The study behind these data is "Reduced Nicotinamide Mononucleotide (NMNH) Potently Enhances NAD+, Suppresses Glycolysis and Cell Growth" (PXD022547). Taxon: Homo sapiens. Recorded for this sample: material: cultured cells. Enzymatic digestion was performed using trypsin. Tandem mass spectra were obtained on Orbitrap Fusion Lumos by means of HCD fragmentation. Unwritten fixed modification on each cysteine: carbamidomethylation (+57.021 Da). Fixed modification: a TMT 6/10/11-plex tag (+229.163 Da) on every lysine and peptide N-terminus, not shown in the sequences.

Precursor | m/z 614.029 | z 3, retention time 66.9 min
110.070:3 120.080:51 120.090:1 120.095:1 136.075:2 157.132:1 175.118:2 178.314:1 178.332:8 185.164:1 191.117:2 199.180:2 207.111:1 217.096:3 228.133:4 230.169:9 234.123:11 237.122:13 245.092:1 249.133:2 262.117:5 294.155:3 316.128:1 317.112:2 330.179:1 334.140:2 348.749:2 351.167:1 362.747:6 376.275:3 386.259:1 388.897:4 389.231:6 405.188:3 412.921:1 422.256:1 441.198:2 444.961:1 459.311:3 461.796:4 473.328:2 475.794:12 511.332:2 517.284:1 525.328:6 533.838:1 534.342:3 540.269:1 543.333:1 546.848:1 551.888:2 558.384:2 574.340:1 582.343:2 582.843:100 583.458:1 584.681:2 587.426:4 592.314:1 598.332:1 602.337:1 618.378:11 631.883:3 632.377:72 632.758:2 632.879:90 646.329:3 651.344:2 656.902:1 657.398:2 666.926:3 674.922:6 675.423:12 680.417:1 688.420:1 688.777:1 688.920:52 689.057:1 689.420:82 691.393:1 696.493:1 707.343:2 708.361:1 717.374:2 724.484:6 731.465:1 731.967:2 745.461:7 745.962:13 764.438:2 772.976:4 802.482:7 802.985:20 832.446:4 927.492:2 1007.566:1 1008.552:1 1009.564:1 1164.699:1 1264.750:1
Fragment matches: 237.122 y2 +FA | 351.167 y3 +N | 587.426 b1 +K | 724.484 b2 +H | 362.747 b2²⁺ | 475.794 b4²⁺ +PE | 525.328 b5²⁺ +V | 582.843 b6²⁺ +D | 632.377 b7²⁺ +V | 688.920 b8²⁺ +L | 745.461 b9²⁺ +I | 802.482 b10²⁺ +N | 334.140 y3-NH3 | 696.493 a2 | 228.133 int. IN | 234.123 int. NF-CO | 262.117 int. NF | 441.198 int. PEVD | 540.269 int. PEVDV | 110.070 imm(H) | 120.080 imm(F) | 230.169 intact tag | 632.879 b7²⁺ M+1 | 689.420 b8²⁺ M+1
ID: KHPEVDVLINFA (99%)
Mods: only the fixed ones
Formula: C80[13C]8H140N18[15N]2O22
Intensity explained: 73%
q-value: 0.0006
From protein: ATP-citrate synthase (ACLY, P53396)
Protein's organism: Homo sapiens
Precursor neutral mass: 1839.065 Da
Peptide ends: one end was not made by the enzyme
Residues the ladder does not order: P3-E4, F11-A12